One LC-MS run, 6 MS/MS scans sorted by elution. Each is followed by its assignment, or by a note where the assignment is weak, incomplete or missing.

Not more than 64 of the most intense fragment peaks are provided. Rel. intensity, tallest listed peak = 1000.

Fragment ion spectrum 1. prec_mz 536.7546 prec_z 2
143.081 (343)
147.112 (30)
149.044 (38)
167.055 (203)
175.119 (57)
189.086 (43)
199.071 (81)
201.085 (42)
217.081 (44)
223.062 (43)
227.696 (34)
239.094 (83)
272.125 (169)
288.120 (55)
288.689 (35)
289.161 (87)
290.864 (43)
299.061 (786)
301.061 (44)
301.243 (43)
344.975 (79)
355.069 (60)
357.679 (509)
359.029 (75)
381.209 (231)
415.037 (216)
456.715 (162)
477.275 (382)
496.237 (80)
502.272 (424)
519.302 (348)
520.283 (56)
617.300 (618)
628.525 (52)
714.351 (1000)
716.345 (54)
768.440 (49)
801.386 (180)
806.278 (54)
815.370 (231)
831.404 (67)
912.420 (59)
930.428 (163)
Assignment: AAESPN[+0.9840]NVGGR
Estimated confidence: 98%
Labelled peaks: 143.081: b2 | 175.119: y1 | 189.086: int(ES-CO) | 199.071: int(ES-H2O) | 201.085: int(AE) | 217.081: int(ES) | 272.125: b3 | 288.120: int(AES) | 289.161: y3 | 357.679: y7^2+ | 456.715: y9-H2O^2+ | 502.272: y5 | 617.300: y6 | 714.351: y7 | 801.386: y8 | 912.420: y9-H2O | 930.428: y9

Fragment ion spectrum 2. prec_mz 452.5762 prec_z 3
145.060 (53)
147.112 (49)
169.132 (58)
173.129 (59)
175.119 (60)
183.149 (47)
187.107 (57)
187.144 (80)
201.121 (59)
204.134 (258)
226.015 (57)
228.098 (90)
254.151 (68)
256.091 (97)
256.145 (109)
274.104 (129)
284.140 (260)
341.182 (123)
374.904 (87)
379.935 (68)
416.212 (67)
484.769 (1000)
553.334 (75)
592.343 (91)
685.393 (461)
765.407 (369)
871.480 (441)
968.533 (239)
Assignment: DGTLPWLRPDGK at M+1
Estimated confidence: 99%
Labelled peaks: 145.060: a2 | 147.112: y1 | 187.107: y2-NH3 | 204.134: y2 | 256.091: b3-H2O | 256.145: int(PW-CO) | 274.104: b3 | 284.140: int(PW) | 416.212: y4 | 484.769: y8^2+ | 685.393: y6 | 765.407: int(PWLRPD) | 871.480: y7 | 968.533: y8

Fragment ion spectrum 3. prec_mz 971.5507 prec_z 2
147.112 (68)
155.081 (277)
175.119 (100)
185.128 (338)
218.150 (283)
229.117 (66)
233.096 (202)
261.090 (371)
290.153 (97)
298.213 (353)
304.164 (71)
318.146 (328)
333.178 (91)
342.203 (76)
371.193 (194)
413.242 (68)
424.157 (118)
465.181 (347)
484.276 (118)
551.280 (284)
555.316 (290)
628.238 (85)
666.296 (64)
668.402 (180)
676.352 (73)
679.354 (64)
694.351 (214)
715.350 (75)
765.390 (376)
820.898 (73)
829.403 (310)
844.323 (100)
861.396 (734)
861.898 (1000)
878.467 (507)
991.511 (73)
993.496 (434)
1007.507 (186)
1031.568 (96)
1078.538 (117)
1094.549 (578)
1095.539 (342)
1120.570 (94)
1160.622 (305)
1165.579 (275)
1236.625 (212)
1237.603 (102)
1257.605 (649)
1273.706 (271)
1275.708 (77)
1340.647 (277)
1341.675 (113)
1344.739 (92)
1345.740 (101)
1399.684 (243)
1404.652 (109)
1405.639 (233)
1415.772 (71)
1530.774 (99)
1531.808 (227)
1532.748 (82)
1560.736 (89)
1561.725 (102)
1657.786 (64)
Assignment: IALLDAAIEVQKTEIDAK at M+1
Estimated confidence: 99%
Labelled peaks: 147.112: y1 | 185.128: b2 | 218.150: y2 | 298.213: b3 | 333.178: y3 | 668.402: b7 | 676.352: y6 | 1031.568: y9 | 1160.622: y10 | 1273.706: y11 | 1344.739: y12 | 1345.740: y12 M+1 | 1415.772: y13 | 1530.774: y14

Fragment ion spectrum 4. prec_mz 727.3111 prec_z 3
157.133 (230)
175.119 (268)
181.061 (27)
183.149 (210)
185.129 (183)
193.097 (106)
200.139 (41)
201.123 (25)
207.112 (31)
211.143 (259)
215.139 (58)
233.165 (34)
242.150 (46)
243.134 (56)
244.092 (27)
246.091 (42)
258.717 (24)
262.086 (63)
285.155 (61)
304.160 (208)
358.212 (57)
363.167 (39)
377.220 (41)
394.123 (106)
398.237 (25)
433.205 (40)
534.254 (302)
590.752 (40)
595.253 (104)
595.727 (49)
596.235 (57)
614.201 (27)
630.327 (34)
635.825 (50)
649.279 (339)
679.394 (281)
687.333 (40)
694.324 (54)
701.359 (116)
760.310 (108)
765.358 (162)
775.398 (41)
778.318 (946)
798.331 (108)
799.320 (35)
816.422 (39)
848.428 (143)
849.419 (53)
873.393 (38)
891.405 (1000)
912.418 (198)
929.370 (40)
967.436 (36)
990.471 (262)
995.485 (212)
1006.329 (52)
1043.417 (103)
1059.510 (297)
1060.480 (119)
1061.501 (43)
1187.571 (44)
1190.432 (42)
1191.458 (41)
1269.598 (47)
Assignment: LAGYDDYMN[+0.9840]MVLEETEER at M+1
Estimated confidence: 75%
Runners-up: LAGYDDYMNMVLEETEER at M+2 (10%)
A deamidated peptide is hard to tell from a heavier isotope of the unmodified one.
Labelled peaks under the best match: 157.133: a2 | 175.119: y1 | 185.129: b2 | 242.150: b3 | 304.160: y2 | 433.205: y3 | 534.254: y4 | 798.331: b7 | 929.370: b8

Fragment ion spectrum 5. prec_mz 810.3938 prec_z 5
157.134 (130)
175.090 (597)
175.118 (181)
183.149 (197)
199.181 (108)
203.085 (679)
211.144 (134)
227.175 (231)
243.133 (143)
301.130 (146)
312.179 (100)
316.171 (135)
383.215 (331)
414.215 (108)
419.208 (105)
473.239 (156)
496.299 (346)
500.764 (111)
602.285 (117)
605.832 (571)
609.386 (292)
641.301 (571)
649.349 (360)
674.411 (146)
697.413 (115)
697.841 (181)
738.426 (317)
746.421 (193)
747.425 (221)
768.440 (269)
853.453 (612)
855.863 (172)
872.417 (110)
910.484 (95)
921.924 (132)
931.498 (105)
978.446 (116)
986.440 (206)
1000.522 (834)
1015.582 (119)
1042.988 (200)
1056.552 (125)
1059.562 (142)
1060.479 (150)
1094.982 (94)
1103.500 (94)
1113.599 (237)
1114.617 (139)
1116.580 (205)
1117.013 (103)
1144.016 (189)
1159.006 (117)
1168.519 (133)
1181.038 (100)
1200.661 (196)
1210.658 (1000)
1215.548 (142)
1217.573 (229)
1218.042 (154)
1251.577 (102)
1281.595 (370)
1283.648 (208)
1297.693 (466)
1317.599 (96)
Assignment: MAIELVEFHLGPIM[+15.9949]DEEGNEYESVSPLFDEIIAHR at M+2
Estimated confidence: 80%
Runners-up: MAIELVEFHLGPIM[+15.9949]DEEGN[+0.9840]EYESVSPLFDEIIAHR at M+1 (5%)
A deamidated peptide is hard to tell from a heavier isotope of the unmodified one.
Labelled peaks under the best match: 175.090: a2 | 175.118: y1 | 183.149: int(PI-CO) | 199.181: int(II-CO) | 203.085: b2 | 211.144: int(PI) | 227.175: int(II) | 243.133: int(IE) | 312.179: y2 | 316.171: b3 | 383.215: y3 | 473.239: int(PLFD) | 496.299: y4 | 500.764: y8^2+ | 602.285: int(PLFDE) | 605.832: y10^2+ | 609.386: y5 | 649.349: y11^2+ | 738.426: y6 | 853.453: y7 | 1000.522: y8 | 1113.599: y9 | 1210.658: y10 | 1297.693: y11

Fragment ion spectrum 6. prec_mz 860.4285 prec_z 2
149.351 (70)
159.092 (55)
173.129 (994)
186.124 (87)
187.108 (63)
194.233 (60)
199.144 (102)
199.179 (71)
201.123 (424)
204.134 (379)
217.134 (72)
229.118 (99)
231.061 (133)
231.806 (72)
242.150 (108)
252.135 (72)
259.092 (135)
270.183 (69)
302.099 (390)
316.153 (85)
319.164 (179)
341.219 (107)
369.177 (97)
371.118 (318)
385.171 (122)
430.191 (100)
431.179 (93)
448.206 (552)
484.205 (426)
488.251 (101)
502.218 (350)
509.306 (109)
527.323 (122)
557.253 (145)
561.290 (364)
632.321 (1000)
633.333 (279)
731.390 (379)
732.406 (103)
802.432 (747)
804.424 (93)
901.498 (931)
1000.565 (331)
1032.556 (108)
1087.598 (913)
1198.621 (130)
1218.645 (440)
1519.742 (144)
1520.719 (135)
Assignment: none found

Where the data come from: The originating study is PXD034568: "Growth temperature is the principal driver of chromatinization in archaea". Anaerobic 10-day cultures pelleted; PreOmics iST kit lysis, sonication, Trypsin/LysC digestion; 100 µg loaded. Label-free DDA on Q Exactive with nano- or micro-flow C18 LC, positive mode, HCD top-12/top-10. Sample conditions: organism: Methanomassiliicoccus luminyensis; strain: DSM 25720; material: cells; extract: whole cell extract; time: 10 days growth. Proteins were proteolysed with trypsin. Which instrument and fragmentation? Q Exactive and HCD.